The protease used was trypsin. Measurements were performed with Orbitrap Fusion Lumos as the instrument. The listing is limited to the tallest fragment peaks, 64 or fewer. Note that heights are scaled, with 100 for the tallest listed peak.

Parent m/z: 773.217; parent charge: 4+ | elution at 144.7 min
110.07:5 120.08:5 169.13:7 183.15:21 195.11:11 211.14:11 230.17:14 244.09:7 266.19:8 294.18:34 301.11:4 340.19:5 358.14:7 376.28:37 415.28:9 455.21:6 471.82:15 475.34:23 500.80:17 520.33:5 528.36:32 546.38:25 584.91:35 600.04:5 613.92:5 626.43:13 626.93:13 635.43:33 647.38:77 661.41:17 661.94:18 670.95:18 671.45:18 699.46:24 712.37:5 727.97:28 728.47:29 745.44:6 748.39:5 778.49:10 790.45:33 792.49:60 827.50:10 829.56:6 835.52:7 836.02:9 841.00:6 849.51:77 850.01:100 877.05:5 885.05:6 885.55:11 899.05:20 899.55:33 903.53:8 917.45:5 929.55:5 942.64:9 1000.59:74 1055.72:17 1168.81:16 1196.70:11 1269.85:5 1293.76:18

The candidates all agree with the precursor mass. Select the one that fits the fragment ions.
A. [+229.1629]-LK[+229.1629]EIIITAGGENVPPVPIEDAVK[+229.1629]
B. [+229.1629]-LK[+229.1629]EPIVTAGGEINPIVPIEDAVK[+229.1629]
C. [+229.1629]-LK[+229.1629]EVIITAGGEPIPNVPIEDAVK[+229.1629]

A - [+229.1629]-LK[+229.1629]EIIITAGGENVPPVPIEDAVK[+229.1629]. Matching b and y ions: 27 for A, 10 for B and 10 for C.

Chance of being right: 0.99
Peak labels:
y1: 376.28
y2: 475.34
y3: 546.38
y4: 661.41
y5: 790.45
y6: 903.53
y7: 1000.59
y7++: 500.80
y9: 1196.70
y10: 1293.76
y10++: 647.38
b3: 829.56
b3++: 415.28
b4: 942.64
b4++: 471.82
b5: 1055.72
b5++: 528.36
b6: 1168.81
b6++: 584.91
b7: 1269.85
b7++: 635.43
b8++: 670.95
b9++: 699.46
b10++: 727.97
b11++: 792.49
b12++: 849.51
b13++: 899.05
b7-H2O++: 626.43
b8-H2O++: 661.94
b12-NH3++: 841.00
internal PI-CO: 183.15
internal PP: 195.11
internal PI: 211.14
internal EN: 244.09
internal VPP: 294.18
internal GEN: 301.11
internal PIE: 340.19
internal GGEN: 358.14
internal PIED: 455.21
intact tag: 230.17
b7-H2O++ isotope: 626.93
b8++ isotope: 671.45
b10++ isotope: 728.47
b12++ isotope: 850.01
b13++ isotope: 899.55